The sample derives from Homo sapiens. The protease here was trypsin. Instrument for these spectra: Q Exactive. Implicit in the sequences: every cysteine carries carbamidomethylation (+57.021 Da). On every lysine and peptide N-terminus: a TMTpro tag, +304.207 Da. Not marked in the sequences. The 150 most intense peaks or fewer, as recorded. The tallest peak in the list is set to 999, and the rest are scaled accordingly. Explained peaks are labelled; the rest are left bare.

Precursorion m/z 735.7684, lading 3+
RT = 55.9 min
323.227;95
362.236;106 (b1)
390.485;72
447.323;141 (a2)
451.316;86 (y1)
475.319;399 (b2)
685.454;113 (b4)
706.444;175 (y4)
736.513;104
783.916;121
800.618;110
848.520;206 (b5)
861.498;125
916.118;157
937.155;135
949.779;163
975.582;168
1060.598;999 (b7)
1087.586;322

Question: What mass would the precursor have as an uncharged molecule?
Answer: Using (m/z − 1.00728) × 3, the mass is 2204.283 Da.

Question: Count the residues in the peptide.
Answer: 15 residues.

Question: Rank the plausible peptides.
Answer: GLPLYPDPSRVPGTK (0.99)

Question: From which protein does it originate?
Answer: Uncharacterized protein FLJ45252 (Q6ZSR9), residues 5 to 19.

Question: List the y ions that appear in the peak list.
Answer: y1 and y4.

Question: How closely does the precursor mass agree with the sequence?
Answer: The error is +0.9 ppm, given a calculated m/z of 735.7678.

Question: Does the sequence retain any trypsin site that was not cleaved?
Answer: 1 found, after R10.